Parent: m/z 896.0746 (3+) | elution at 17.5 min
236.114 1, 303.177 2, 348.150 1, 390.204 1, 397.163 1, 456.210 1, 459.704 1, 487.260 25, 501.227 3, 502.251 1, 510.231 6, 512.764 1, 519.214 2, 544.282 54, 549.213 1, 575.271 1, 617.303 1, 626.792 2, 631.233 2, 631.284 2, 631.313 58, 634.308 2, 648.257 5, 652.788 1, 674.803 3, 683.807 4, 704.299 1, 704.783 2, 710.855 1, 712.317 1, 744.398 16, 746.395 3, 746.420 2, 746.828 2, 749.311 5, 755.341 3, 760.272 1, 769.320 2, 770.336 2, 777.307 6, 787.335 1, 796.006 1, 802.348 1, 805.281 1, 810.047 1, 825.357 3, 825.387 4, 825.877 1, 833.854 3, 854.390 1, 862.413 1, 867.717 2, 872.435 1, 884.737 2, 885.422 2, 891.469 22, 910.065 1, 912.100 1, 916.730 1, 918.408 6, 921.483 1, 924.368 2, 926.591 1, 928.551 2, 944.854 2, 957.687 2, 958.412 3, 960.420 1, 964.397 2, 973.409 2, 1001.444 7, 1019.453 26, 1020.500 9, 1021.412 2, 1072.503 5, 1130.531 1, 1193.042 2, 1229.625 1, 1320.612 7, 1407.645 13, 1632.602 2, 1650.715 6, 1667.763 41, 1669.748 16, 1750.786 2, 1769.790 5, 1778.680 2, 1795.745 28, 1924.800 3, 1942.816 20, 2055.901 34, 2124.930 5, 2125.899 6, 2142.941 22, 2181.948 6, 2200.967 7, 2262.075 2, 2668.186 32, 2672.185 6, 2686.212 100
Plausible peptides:
1. DFIQHNYTPYSGNEEFLSGPSQR (99%)
PTMs: none
Calculated mass: 2685.2096 Da
Bonds covered: 15 of 22
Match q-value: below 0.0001
Protein match: Formate acetyltransferase (Amuc_1543, B2ULH7)
Species: Akkermansia muciniphila
Identified fragments:
303.177 y2
390.204 y3
459.704 b7 2+
487.260 y4
501.227 b8-H2O 2+
502.251 y9-NH3 2+
510.231 b8 2+
519.214 int. PYSGN
544.282 y5
575.271 y10 2+
631.284 b10-H2O 2+
631.313 y6
648.257 int. PYSGNE
674.803 b11-H2O 2+
683.807 b11 2+
712.317 b12 2+
744.398 y7
755.341 b6
825.387 y15-H2O 2+
825.877 y15-NH3 2+
833.854 b14 2+
891.469 y8
918.408 b7
1001.444 b8-H2O
1019.453 b8
1020.500 y9
1320.612 y12
1407.645 y13
1650.715 y15-NH3
1667.763 y15
1750.786 y16-H2O
1795.745 b15
1924.800 b16-H2O
1942.816 b16
2055.901 b17
2124.930 b18-H2O
2125.899 b18-NH3
2142.941 b18
2181.948 b19-H2O
2686.212 p

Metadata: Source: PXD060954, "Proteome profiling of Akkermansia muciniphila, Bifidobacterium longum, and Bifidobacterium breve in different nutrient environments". The analysed material came from Akkermansia muciniphila ATCC BAA-835. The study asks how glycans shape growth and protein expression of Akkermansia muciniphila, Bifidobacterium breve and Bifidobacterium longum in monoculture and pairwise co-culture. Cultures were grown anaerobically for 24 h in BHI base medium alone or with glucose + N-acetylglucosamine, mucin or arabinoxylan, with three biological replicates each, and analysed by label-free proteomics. The sample: strain: ATCC BAA-835; treatment: monoculture; medium: BHI base medium; material: cell pellet; time: 24 h. Protease for the digest: trypsin. The instrument in this experiment was timsTOF Pro.